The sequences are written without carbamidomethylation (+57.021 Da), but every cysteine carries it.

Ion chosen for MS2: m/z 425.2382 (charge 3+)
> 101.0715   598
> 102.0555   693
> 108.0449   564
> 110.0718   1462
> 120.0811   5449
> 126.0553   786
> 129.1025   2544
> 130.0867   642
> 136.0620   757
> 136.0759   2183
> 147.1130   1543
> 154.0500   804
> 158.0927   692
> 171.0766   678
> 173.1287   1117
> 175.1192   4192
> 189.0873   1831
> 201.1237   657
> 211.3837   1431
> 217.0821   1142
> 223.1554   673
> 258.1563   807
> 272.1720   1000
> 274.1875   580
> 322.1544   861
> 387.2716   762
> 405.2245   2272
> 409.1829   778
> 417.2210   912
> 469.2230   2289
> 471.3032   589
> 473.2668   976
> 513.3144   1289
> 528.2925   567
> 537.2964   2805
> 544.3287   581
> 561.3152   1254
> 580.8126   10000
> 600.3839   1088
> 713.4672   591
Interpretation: LSQFREPLQR, 0.99
PTMs: none
Chemical formula: C56H92N18O16
Theoretical neutral mass: 1272.6939 Da
Error: -0.9 ppm
Intensity explained: 48%
Backbone bonds with an ion: 5 of 9
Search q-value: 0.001
Neutral mass: 1272.693 Da
Stretches of unproven order: F4-E6, P7-Q9
Assigned peaks: 101.0715 (immonium Q); 102.0555 (immonium E); 120.0811 (immonium F); 158.0927 (y1-NH3); 173.1287 (a2); 175.1192 (y1); 201.1237 (b2); 473.2668 (y7(2+)); 513.3144 (y4); 528.2925 (y8-H2O(2+)); 537.2964 (y8(2+)); 580.8126 (y9(2+))

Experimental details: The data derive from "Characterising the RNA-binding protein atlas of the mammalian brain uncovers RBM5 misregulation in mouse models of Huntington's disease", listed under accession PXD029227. The sample was prepared from Mus musculus. Proteolysis: trypsin. Acquired with HCD fragmentation.